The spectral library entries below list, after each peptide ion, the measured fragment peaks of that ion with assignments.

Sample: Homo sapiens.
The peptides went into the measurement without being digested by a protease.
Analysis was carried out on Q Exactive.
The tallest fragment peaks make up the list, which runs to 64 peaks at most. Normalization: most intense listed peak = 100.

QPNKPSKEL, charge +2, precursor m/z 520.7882
129.10 7
132.10 2 y1
149.04 1
167.06 3
181.10 2
197.13 2
208.11 4 b2-H2O
209.09 3 b2-NH3
226.12 5 b2
243.13 10 y2-H2O
261.14 1 y2
300.06 8
301.06 3
313.19 4 internal KPS
322.15 2 b3-H2O
323.13 4 b3-NH3
344.98 1
345.98 2
389.24 2 y3
416.04 2
424.22 2
431.26 1
434.20 3
438.22 1
442.23 5 internal PSKE
450.25 1 b4-H2O
451.23 2 b4-NH3
476.27 1 y4
486.26 2
494.24 1
502.78 3
511.32 2
555.32 2
573.32 14 y5
597.12 10
617.31 2
635.31 3 b6-NH3
652.34 2 b6
701.42 2 y6
719.05 2
720.33 7
746.41 2
762.43 13 b7-H2O
763.41 11 b7-NH3
815.46 4 y7
839.38 3
857.40 8
864.46 5
873.46 13
874.44 8
891.46 21 b8-H2O
892.45 14 b8-NH3
909.48 11 b8
910.47 10
912.51 3 y8
977.54 2
1005.54 12
1022.56 100
1039.55 13
1041.56 8
Match probability: 0.90

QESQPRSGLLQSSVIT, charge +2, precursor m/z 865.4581
186.09 6
216.10 6 internal SQ
230.11 4 a2
233.15 14 y2
256.13 4 internal SSV-H2O
258.11 12 b2
274.14 3 internal SSV
284.13 4
310.18 3
327.13 3 b3-H2O
345.14 6 b3
407.23 5
455.19 6 b4-H2O
456.17 5 b4-NH3
473.20 6 b4
491.69 4
504.28 16
540.29 6 b10-NH3++
618.32 3
638.32 4
638.82 7
647.33 4 b12-H2O++
668.35 4
673.83 3
676.36 4
677.34 5
682.34 6
698.39 11
729.88 3
749.39 3 b14++
752.45 13
796.92 8 b15-H2O++
857.43 5
860.94 5
877.46 4
890.48 7
908.49 8
966.46 13 b9-NH3
967.49 6
980.84 7
983.50 8 b9
1079.55 19 b10-NH3
1096.58 20 b10
1113.55 4
1206.62 24 b11-H2O
1207.59 5 b11-NH3
1224.63 34 b11
1257.71 16 y12
1294.65 20 b12-NH3
1311.66 22 b12
1344.65 24
1362.67 100
1363.66 9
1380.67 98 b13-H2O
1381.69 7 b13-NH3
1398.70 19 b13
1451.76 12
1461.75 33
1469.77 14 a14
1479.76 50 b14-H2O
1480.72 6 b14-NH3
1497.78 18 b14
1711.91 35
1730.89 14
Match probability: 0.99

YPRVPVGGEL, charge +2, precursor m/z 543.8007
120.08 2
129.10 1
130.05 2
132.10 14 y1
136.08 13 Imm-Y
159.08 2 internal GE-CO
169.13 2 internal VP-CO
187.07 6 internal GE
197.13 5 internal VP
207.11 2
233.13 1 a2
243.13 16 y2-H2O
244.09 8 internal GGE
261.14 2 y2
300.15 2 y3-H2O
311.17 2 internal PVGG
357.18 2 y4-H2O
417.22 7 b3
440.21 2 internal PVGGE
461.26 1
469.25 1 b9-H2O++
486.76 1
487.25 1
488.30 5 a4
516.29 11 b4
534.30 2
549.35 3 internal PRVPV
571.31 6 y6
600.33 2
606.37 2 internal PRVPVG
613.35 4 b5
630.33 2
663.39 5
670.38 1 y7
684.42 20 a6
695.39 3 b6-NH3
712.41 32 b6
727.39 4
741.44 3 a7
750.41 2
759.37 2
764.44 3
769.43 19 b7
790.41 2
792.43 16
798.46 12 a8
809.43 2 b8-NH3
826.46 60 b8
828.45 2
851.33 2
856.43 5
875.48 1
903.49 1
905.52 4 y9-H2O
923.53 15 y9
927.50 30 a9
929.50 3
937.47 1
938.53 8
955.50 73 b9
973.49 3
1026.55 6
1068.58 18
1085.60 100
Match probability: 0.99